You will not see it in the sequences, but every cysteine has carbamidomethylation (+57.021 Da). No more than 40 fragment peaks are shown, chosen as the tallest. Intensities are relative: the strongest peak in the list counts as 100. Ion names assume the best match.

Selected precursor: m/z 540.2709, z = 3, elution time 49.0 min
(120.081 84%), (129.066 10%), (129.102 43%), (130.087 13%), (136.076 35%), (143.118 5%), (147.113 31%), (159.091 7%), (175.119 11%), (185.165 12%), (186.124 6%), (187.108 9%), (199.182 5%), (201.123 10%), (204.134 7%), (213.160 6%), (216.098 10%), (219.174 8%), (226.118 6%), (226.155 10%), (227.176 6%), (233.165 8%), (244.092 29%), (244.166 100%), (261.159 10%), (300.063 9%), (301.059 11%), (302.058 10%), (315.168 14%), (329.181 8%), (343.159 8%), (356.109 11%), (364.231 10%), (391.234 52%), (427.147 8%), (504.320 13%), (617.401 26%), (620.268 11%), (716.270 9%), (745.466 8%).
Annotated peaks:
immonium F 120.081
b2 129.066
y1-H2O 129.102
y1-NH3 130.087
y1 147.113
LI-CO internal 199.182
a3 216.098
y2-H2O 226.155
LI internal 227.176
IF-CO internal 233.165
b3 244.092
y2 244.166
IF internal 261.159
a4 315.168
SQL internal 329.181
b4 343.159
y3 391.234
y4 504.320
y5 617.401
b7 716.270
y6 745.466
Proposed peptides:
1) AGDVEEDASQLIFPK	firm, 99%
Theoretical neutral mass: 1617.7886 Da | Backbone bonds with an ion: 10 of 14 | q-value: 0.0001 | From protein: DNA-directed RNA polymerase II subunit RPB4 (POLR2D, O15514) | Location: 10-24 | Stretches of unproven order: A1-G2, E5-D7, A8-S9

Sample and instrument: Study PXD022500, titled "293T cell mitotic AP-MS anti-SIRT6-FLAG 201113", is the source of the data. Sample organism: Homo sapiens. Conditions of this sample: strain: HEK293T; material: cells; treatment: paclitaxel (mitotic arrest); time: mitosis; medium: DMEM with 10% fetal bovine serum; extract: anti-FLAG immunoprecipitation, in-gel digest. The enzyme used for digestion was trypsin. Run on Q Exactive HF, fragmented with HCD.